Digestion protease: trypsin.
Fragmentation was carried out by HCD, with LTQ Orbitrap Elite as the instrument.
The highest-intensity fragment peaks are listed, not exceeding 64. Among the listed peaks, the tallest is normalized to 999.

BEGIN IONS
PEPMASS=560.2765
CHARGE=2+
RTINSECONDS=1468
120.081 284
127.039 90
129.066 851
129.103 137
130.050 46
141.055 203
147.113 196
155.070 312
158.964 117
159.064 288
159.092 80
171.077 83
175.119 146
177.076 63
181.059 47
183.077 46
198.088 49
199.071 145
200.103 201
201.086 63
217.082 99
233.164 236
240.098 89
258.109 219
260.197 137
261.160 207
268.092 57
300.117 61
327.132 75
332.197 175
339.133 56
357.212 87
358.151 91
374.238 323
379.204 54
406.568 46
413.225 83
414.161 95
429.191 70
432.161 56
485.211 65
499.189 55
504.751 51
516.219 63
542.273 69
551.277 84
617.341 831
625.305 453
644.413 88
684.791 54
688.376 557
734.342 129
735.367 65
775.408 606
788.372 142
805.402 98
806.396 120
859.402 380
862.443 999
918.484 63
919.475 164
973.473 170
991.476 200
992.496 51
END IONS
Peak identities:
147.11: y1
260.20: y2
374.24: y3
617.34: y5
688.38: y6
775.41: y7
862.44: y8
991.48: y9
129.07: b2
258.11: b3
129.10: y1-H2O
357.21: y3-NH3
379.20: y7-H2O²⁺
973.47: y9-H2O
240.10: b3-H2O
327.13: b4-H2O
414.16: b5-H2O
551.28: prec-H2O²⁺
183.08: internal AE-H2O
199.07: internal ES-H2O
201.09: internal AE
217.08: internal ES
358.15: internal GWN
429.19: internal AGWN
159.09: W immonium
Peptide candidates:
  GAESSAGWNIK [99%]
Chemical formula: C48H74N14O17
Cleavages seen: 8 of 10
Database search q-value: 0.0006
Measured neutral mass: 1118.538 Da
Order not shown by the fragments: G1-A2, G7-W8